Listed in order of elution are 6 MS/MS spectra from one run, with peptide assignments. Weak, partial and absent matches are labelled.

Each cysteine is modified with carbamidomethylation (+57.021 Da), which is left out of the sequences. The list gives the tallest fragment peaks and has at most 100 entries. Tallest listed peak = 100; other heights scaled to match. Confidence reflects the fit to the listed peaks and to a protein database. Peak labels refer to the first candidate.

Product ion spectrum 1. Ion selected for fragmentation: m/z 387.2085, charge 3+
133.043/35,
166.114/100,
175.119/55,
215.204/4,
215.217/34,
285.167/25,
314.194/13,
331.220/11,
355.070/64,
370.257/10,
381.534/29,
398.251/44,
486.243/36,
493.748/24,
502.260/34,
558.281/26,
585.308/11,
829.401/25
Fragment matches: 175.119 = y1, 331.220 = y2, 166.114 = y2 2+, 502.260 = y8 2+, 285.167 = b2, 398.251 = b3, 558.281 = b4, 829.401 = b7, 314.194 = y2-NH3, 486.243 = y4-NH3, 585.308 = y5-NH3, 493.748 = y8-NH3 2+, 370.257 = a3, 381.534 = precursor-NH3 3+, 133.043 = immonium C(cam)
Proposed peptide: RQICVGDRR
Conf.: good
Mods: only the fixed ones; Precursor mass error: -0.3 ppm; Backbone bonds with an ion: 6 of 8

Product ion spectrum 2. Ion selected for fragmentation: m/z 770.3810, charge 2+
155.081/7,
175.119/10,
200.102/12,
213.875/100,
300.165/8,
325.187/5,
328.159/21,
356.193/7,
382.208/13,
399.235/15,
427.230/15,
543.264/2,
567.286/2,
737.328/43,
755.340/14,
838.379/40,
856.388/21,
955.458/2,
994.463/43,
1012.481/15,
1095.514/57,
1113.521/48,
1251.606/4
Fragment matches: no assignments
Proposed peptide: no reliable match

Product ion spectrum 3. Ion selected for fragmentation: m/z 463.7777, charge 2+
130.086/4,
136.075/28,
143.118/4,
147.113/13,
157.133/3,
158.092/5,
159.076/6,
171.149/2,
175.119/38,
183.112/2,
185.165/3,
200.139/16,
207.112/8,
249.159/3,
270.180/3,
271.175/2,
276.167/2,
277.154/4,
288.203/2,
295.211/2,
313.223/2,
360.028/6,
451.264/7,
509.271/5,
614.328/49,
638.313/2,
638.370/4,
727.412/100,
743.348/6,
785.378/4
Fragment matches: 175.119 = y1, 288.203 = y2, 451.264 = y3, 614.328 = y4, 727.412 = y5, 200.139 = b2, 313.223 = b3, 158.092 = y1-NH3, 271.175 = y2-NH3, 183.112 = b2-NH3, 295.211 = b3-H2O, 249.159 = LY-CO internal, 277.154 = LY internal, 136.075 = immonium Y
Proposed peptide: AKLYYLR
Conf.: fair

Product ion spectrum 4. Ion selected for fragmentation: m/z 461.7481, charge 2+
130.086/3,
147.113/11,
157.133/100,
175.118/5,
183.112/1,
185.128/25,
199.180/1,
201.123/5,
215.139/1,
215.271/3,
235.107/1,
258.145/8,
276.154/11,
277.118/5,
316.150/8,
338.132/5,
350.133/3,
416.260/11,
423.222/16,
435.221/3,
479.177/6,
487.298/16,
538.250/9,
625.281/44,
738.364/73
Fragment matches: 147.113 = y1, 276.154 = y2, 423.222 = y3, 538.250 = y4, 625.281 = y5, 738.364 = y6, 185.128 = b2, 130.086 = y1-NH3, 258.145 = y2-H2O, 157.133 = a2, 183.112 = LS-H2O internal, 201.123 = LS internal, 277.118 = FE internal, 316.150 = LSD internal, 350.133 = SDF internal, 479.177 = SDFE internal
Proposed peptide: LALSDFEK
Conf.: good
Mods: none; Precursor mass error: +1.0 ppm; Backbone bonds with an ion: 6 of 7

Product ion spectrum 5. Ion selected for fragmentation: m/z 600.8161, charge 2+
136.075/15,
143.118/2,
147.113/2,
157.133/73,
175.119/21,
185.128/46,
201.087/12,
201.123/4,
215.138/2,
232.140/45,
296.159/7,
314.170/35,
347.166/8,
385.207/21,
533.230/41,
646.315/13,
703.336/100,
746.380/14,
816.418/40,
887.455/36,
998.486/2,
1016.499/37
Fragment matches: 175.119 = y1, 232.140 = y2, 816.418 = y8, 887.455 = y9, 1016.499 = y10, 185.128 = b2, 314.170 = b3, 385.207 = b4, 998.486 = y10-H2O, 296.159 = b3-H2O, 157.133 = a2, 201.087 = EA internal, 201.123 = LS internal
Proposed peptide: ALEADALSPTGR
Conf.: good
Mods: none; Precursor mass error: +2.5 ppm; Backbone bonds with an ion: 5 of 11

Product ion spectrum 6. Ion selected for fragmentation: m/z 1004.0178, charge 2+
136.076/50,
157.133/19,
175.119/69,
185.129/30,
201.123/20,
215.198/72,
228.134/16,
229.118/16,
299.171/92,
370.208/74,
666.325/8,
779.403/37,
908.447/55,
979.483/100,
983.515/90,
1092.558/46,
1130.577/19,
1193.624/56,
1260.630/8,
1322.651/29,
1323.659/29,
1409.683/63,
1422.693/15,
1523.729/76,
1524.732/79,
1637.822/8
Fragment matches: no assignments
Proposed peptide: not identified

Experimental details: Sample conditions: organism: Homo sapiens (ancient); material: dental calculus; extract: demineralized, SP3 protein extraction. Proteolysis: trypsin. The measurements were made on Q Exactive.